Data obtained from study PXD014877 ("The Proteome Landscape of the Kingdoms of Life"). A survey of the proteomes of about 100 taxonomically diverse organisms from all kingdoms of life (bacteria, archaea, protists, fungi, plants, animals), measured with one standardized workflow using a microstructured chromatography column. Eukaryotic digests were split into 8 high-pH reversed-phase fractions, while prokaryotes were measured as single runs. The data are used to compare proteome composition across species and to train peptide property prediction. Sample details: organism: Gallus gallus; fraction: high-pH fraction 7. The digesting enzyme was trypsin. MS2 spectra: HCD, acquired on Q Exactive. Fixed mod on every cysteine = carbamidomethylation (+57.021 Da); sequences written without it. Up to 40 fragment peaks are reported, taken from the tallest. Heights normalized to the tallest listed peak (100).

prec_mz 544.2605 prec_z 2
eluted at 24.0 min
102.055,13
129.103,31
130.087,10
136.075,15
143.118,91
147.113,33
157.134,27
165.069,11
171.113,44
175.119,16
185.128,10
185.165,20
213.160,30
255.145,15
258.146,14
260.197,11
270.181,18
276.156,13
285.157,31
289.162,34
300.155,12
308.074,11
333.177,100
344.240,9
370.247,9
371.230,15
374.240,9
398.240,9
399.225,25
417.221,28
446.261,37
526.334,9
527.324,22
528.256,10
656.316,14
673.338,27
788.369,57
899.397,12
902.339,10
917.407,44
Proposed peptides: {"GLEDQQQGGR": "99%"}
Chemical formula: C42H70N16O18
Monoisotopic mass: 1086.5054 Da
Backbone bonds with an ion: 6 of 9
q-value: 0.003
Organism: Gallus gallus
Neutral mass: 1086.506 Da
Order not fixed by the main ion series: G1-L2
Peak assignments:
102.055 → immonium E
143.118 → a2
171.113 → b2
175.119 → y1
289.162 → y3
300.155 → b3
417.221 → y4
528.256 → y5-NH3
656.316 → y6-NH3
673.338 → y6
788.369 → y7
899.397 → y8-H2O
917.407 → y8